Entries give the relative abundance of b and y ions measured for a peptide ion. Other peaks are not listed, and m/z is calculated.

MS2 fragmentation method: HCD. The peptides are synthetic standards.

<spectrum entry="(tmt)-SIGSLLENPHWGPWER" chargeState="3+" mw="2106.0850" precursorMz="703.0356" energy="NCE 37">
<mass>175.119 304.162 317.202 430.286 484.230 487.308 490.241 532.757 574.340 587.294 639.356 644.315 687.424 732.396 760.907 800.508 809.433 830.394 929.551 966.994 967.453 1043.593 1064.506 1178.549 1307.592 1420.676</mass>
<rel>24 2 11 10 25 10 2 16 50 15 8 76 85 2 5 38 1 100 38 2 24 42 36 9 6 2</rel>
<label>"y1" "y2" "b1" "b2" "y7^2" "b3" "y3" "y8^2" "b4" "y4" "b10^2" "y5" "b5" "b11^2" "b12^2" "b6" "b13^2" "y6" "b7" "b15^2" "y7" "b8" "y8" "y9" "y10" "y11"</label>
</spectrum>

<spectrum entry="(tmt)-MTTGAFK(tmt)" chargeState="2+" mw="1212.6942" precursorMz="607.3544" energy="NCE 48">
<mass>361.211 376.276 462.258 523.344 563.306 594.381 620.328 651.403 691.365 752.450 838.433 853.498</mass>
<rel>100 68 38 36 21 11 39 19 24 10 5 10</rel>
<label>"b1" "y1" "b2" "y2" "b3" "y3" "b4" "y4" "b5" "y5" "b6" "y6"</label>
</spectrum>

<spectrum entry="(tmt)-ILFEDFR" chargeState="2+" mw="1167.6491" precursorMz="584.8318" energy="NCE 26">
<mass>175.119 322.187 343.254 437.214 456.338 603.407 713.325 732.449 826.409 847.476 994.545</mass>
<rel>4 100 6 3 3 2 1 4 4 70 2</rel>
<label>"y1" "y2" "b1" "y3" "b2" "b3" "y5" "b4" "y6" "b5" "b6"</label>
</spectrum>